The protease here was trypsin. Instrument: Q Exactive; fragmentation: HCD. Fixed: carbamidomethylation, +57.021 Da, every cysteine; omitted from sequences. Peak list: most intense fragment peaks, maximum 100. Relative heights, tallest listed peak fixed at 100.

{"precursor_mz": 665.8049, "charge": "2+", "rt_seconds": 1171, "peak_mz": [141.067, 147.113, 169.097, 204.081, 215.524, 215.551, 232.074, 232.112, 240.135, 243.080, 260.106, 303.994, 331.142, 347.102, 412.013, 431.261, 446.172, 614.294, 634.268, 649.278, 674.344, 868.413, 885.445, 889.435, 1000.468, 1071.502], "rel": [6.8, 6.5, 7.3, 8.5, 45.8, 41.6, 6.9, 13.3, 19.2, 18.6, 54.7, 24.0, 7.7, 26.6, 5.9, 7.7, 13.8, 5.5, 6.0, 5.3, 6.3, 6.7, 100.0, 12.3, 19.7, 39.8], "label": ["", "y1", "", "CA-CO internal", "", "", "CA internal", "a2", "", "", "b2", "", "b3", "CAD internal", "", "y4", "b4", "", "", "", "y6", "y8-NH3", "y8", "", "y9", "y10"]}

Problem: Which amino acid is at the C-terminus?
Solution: Lysine [K].

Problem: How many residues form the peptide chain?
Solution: Residue count: 12.

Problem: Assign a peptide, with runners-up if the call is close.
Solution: VCADPNNEGVQK - secure, 99%

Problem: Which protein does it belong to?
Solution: Chemokine interleukin-8-like domain-containing protein (LOC508666, A0A3Q1LTV3), residues 91 to 102.

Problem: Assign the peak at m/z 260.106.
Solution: m/z 260.106 is due to b2, that is, the first 2 residues (VC), charge 1+.